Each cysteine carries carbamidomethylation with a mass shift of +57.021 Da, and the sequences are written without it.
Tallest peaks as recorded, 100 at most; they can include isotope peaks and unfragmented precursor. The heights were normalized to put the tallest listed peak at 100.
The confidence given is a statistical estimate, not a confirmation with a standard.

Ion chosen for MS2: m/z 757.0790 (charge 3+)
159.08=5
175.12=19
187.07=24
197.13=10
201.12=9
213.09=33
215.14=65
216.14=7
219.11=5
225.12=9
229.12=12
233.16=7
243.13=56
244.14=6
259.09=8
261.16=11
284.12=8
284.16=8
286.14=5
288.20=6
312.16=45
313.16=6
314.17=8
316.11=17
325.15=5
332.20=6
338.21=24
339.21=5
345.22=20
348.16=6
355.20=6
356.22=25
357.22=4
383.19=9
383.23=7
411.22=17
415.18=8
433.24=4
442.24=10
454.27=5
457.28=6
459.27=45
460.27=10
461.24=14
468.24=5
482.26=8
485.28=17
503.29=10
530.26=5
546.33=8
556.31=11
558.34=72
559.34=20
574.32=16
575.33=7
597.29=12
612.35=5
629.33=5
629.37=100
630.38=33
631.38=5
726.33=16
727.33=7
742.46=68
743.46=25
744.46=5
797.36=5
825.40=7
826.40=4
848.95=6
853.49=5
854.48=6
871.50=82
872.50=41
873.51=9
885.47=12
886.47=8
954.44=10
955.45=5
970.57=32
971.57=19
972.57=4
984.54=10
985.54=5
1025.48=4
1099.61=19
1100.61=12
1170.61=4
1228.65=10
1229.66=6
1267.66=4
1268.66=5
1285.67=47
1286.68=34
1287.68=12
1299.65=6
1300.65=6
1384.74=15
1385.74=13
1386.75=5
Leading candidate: EILFAPDVVGEEVELAVNGLR
Estimated confidence: 0.99
Molecular formula: C102H165N25O33
Explained intensity: 90%
Backbone bonds with an ion: 17 of 20
Protein's organism: Coprothermobacter proteolyticus
Precursor neutral mass: 2268.215 Da
Residues the ladder does not order: E1-I2, P6-V8
Interpreted peaks:
mz,ion
159.08,internal GE-CO
175.12,y1
187.07,internal GE
201.12,internal EV-CO
213.09,internal PD
215.14,a2
216.14,a2+i
219.11,internal FA
225.12,b2-H2O
229.12,internal EV
233.16,internal LF-CO
243.13,b2
244.14,b2+i
259.09,internal EE
261.16,internal LF
284.12,internal APD
286.14,internal VGE
288.20,y2
312.16,internal PDV
313.16,internal PDV+i
314.17,internal DVV
316.11,internal GEE
332.20,internal LFA
338.21,b3-H2O
339.21,b3-H2O+i
345.22,y3
356.22,b3
357.22,b3+i
383.19,internal APDV
411.22,internal PDVV
415.18,internal VGEE
442.24,y4-NH3
459.27,y4
460.27,y4+i
468.24,internal PDVVG
485.28,b4-H2O
503.29,b4
546.33,a5
556.31,b5-H2O
558.34,y5
559.34,y5+i
574.32,b5
575.33,b5+i
597.29,internal PDVVGE
612.35,y6-NH3
629.37,y6
630.38,y6+i
631.38,y6+2i
742.46,y7
743.46,y7+i
744.46,y7+2i
853.49,y8-H2O
871.50,y8
872.50,y8+i
873.51,y8+2i
885.47,b8
886.47,b8+i
970.57,y9
971.57,y9+i
972.57,y9+2i
984.54,b9
985.54,b9+i
1099.61,y10
1100.61,y10+i
1170.61,b11
1228.65,y11
1229.66,y11+i
1267.66,y12-H2O
1268.66,y12-H2O+i
1285.67,y12
1286.68,y12+i
1287.68,y12+2i
1299.65,b12
1300.65,b12+i
1384.74,y13
1385.74,y13+i
1386.75,y13+2i

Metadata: Sample details: organism: SEM1b microbial consortium (Ruminiclostridium thermocellum, Coprothermobacter proteolyticus, Methanothermobacter thermautotrophicus and others); material: cells from culture; medium: spruce cellulose medium; time: 23 h. Protein digestion was performed with trypsin. Data were collected with HCD fragmentation on Q Exactive.